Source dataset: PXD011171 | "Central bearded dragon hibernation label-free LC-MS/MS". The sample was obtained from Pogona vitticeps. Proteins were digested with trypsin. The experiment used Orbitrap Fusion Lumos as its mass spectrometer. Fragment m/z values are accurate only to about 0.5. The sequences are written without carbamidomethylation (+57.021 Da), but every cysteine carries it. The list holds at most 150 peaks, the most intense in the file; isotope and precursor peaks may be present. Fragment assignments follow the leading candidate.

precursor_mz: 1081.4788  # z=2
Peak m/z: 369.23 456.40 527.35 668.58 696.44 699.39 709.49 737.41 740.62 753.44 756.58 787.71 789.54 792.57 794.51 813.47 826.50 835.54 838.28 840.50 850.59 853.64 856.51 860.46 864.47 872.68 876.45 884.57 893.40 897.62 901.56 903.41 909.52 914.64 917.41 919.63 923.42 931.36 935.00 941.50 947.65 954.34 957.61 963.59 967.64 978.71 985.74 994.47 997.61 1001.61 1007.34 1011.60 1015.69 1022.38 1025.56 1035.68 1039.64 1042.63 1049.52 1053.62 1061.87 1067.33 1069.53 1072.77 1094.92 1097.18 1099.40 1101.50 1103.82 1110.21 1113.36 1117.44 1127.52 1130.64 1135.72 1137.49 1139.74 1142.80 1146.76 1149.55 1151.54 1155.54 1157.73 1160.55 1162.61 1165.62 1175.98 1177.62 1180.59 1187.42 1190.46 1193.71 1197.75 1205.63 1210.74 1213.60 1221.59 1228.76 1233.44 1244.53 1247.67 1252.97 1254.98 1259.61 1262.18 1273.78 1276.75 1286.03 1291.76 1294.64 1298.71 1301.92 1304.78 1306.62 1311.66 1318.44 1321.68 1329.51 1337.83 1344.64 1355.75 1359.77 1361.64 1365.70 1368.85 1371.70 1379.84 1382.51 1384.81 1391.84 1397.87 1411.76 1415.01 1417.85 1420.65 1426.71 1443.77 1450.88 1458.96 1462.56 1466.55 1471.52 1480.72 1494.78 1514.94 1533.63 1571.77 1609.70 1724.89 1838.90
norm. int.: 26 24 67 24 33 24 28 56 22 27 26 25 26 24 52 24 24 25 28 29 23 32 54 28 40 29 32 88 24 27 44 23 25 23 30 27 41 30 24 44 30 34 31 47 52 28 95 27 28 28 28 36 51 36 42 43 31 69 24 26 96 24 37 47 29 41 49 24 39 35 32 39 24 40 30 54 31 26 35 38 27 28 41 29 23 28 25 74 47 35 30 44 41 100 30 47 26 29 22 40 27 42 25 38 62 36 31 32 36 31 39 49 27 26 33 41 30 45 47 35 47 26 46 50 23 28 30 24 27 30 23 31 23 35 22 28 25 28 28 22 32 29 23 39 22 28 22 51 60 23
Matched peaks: 1177.62 y(10); 527.35 b(5); 737.41 b(7) +PL; 884.57 b(8) +F; 985.74 b(9) +T; 1042.63 b(10) +G; 1205.63 b(11) +Y; 1365.70 b(12) +C; 1494.78 b(13) +E; 1609.70 b(14) +D; 1724.89 b(15) +D; 1838.90 b(16) +N; 709.49 a(7); 1072.77 precursor-H2O++
Peptide matches:
- GIRAEPLFTGYCEDDNSAF | 99%
Modifications: only the fixed ones
Molecular formula: C94H136N24O33S
Monoisotopic mass: 2160.9422 Da
Precursor error: +0.4 ppm
Taxon: Pogona vitticeps
Measured neutral mass: 2160.943 Da